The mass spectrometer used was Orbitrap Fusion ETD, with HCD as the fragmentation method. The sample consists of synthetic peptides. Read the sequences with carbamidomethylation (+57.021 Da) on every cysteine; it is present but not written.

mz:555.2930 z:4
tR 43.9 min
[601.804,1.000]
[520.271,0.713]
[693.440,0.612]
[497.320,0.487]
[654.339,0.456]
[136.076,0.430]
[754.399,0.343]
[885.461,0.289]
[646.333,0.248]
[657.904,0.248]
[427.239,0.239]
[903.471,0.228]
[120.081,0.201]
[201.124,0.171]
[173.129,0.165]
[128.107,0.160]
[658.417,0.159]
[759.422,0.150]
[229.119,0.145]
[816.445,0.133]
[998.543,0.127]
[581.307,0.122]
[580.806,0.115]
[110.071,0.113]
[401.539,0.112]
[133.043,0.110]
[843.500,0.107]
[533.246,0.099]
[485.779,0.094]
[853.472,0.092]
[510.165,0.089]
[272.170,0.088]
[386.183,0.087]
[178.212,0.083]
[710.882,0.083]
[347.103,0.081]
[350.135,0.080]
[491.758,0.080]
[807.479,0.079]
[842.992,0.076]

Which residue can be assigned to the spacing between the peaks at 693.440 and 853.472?
The gap amounts to 160.032; the matching residue is cysteine (C) with carbamidomethylation at residue mass 160.031.

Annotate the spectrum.
272.170 = y2 +PR, 497.320 = y4 +PK, 693.440 = y6 +PV, 853.472 = y7 +C, 427.239 = y7++, 491.758 = y8++ +E, 520.271 = y9++ +G, 601.804 = y10++ +Y, 401.539 = y10+++, 386.183 = b3 +TFH, 533.246 = b4 +F, 646.333 = b5 +L, 759.422 = b6 +L, 816.445 = b7 +G, 903.471 = b8 +S, 885.461 = b8-H2O, 998.543 = b9-H2O, 581.307 = b10-H2O++, 173.129 = int. SI-CO, 201.124 = int. SI, 347.103 = int. GEC, 350.135 = int. YGE, 510.165 = int. YGEC, 110.071 = H immonium, 120.081 = F immonium, 133.043 = C(cam) immonium, 136.076 = Y immonium

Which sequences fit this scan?
TFHFLLGSIYGECPVPKPR
Confidence: 99%